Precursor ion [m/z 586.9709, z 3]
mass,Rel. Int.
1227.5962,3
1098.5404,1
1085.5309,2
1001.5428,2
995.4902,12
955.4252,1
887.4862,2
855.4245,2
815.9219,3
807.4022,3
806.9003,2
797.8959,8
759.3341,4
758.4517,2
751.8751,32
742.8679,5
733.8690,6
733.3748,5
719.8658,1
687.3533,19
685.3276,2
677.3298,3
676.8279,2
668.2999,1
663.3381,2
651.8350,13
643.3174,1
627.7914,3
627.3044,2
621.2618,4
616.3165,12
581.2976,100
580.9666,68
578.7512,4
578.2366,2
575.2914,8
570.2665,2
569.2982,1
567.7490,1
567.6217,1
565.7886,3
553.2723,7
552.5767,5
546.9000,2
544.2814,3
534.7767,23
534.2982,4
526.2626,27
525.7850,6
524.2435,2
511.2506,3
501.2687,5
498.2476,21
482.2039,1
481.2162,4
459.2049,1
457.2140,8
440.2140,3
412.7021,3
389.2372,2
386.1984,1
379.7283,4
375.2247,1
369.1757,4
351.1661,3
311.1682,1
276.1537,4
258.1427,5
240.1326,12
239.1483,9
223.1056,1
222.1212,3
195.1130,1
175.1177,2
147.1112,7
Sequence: QKEAATENENRVIEK
Confidence: 0.99
Mods: none
Calculated mass: 1757.8908 Da
Share of listed intensity explained: 66%
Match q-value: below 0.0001
From protein: Trigger factor (tig, A0A3E2VFI7)
Neutral mass: 1757.891 Da
Assigned peaks:
y1	147.1112
b2-18	239.1483
b2-17	240.1326
y2-18	258.1427
y2	276.1537
b3-17	369.1757
y6^2	379.7283
b3	386.1984
y3	389.2372
b4-17	440.2140
y8^2	501.2687
b5-17	511.2506
y14^3	544.2814
y9^2	565.7886
p-18^3	580.9666
p-17^3	581.2976
y10^2	616.3165
b11-18^2	627.3044
b11-17^2	627.7914
y11-17^2	643.3174
y11^2	651.8350
b12-18^2	676.8279
b12-17^2	677.3298
y12^2	687.3533
b13-18^2	733.3748
b13-17^2	733.8690
y13-18^2	742.8679
y13^2	751.8751
y6	758.4517
b14-18^2	797.8959
b14^2	806.9003
y14-17^2	807.4022
y14^2	815.9219
y7	887.4862
y8	1001.5428

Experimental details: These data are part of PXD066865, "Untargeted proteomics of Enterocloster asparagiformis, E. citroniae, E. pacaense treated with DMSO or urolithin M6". Recorded for this sample: material: cell lysate; treatment: vehicle (DMSO); time: 4 h. Digestion was done with trypsin. Instrument of acquisition: Orbitrap Fusion.